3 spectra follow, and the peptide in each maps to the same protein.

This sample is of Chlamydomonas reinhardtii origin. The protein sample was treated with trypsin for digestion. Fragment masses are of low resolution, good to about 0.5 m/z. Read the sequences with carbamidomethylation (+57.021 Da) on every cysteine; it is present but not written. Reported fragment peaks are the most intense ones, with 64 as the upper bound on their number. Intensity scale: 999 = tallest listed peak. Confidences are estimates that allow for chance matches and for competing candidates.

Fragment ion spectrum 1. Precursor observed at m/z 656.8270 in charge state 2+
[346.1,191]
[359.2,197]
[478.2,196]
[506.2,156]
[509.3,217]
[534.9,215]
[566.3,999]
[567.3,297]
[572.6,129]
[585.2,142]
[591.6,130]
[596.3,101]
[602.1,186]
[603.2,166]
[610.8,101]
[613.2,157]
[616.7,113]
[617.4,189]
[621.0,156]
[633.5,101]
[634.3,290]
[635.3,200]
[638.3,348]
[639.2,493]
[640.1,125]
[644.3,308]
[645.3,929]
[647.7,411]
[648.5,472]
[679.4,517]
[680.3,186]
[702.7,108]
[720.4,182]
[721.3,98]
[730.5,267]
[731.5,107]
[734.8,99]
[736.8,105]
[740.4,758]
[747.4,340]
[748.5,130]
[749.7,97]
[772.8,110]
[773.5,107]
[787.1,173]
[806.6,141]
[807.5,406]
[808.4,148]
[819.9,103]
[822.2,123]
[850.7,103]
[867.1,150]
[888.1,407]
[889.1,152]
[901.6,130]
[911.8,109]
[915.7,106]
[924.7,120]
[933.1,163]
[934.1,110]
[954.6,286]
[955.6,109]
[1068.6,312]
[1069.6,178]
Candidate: MLNFQLGYNGR (99%)
What each peak is: y(3) = 346.1 | b(3) = 359.2 | b(4) = 506.2 | y(4) = 509.3 | y(9)++ = 534.9 | y(5) = 566.3 | y(5) isotope = 567.3 | b(5) = 634.3 | precursor-H2O++ = 647.7 | y(6) = 679.4 | y(6) isotope = 680.3 | b(6) = 747.4 | b(6) isotope = 748.5 | y(7) = 807.5 | y(7) isotope = 808.4 | y(8) = 954.6 | y(8) isotope = 955.6 | y(9) = 1068.6 | y(9) isotope = 1069.6

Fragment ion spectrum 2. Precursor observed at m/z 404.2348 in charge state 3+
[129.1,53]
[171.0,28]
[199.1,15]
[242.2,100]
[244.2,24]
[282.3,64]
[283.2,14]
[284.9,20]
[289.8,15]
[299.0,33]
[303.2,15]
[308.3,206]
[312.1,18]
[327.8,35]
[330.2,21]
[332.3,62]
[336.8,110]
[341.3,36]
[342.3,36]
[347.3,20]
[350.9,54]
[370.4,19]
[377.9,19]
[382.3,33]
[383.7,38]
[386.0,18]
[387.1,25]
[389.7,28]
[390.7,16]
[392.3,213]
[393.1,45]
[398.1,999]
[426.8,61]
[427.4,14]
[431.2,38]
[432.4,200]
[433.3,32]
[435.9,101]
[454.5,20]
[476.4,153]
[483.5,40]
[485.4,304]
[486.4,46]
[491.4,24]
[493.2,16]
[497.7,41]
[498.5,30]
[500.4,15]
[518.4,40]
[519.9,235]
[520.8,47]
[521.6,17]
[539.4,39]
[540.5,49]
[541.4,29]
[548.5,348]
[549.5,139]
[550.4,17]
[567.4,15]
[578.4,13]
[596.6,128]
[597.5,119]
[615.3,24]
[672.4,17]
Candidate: LKVPTGPSQQR (99%)
What each peak is: b(2) = 242.2 | y(5)++ = 308.3 | y(6)++ = 336.8 | b(3) = 341.3 | precursor-H2O+++ = 398.1 | y(3) = 431.2 | y(8)++ = 435.9 | y(9)-H2O++ = 476.4 | y(9)++ = 485.4 | y(4) = 518.4 | b(5) = 539.4 | b(6) = 596.6 | y(5) = 615.3

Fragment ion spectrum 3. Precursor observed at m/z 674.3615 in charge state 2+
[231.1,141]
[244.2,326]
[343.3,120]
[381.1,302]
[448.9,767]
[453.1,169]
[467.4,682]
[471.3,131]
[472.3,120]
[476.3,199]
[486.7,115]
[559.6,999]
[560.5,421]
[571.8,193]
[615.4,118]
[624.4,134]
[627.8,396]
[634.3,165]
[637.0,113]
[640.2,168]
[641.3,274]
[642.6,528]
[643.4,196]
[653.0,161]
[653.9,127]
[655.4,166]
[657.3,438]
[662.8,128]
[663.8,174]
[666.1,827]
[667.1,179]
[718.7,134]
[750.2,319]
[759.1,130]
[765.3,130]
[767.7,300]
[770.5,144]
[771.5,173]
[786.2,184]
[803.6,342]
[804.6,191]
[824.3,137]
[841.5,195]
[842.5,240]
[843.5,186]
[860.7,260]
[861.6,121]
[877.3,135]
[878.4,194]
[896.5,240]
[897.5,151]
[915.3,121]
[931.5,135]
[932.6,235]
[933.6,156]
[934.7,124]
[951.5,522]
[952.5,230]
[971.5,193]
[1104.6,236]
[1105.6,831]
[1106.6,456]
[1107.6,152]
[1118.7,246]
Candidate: TEFEAEGIKVPK (99%)
What each peak is: b(2) = 231.1 | y(2) = 244.2 | y(3) = 343.3 | y(4) = 471.3 | y(10)++ = 559.6 | y(6) = 641.3 | y(7) = 770.5 | y(8) = 841.5 | b(8) = 877.3 | b(10) = 1104.6

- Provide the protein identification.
  Uncharacterized protein (CHLRE_16g679900v5, A0A2K3CV53).

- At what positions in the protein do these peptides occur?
  TEFEAEGIKVPK (137-148), LKVPTGPSQQR (713-723), MLNFQLGYNGR (1014-1024).

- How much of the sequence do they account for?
  That is 34 of 1270 residues, so 3%.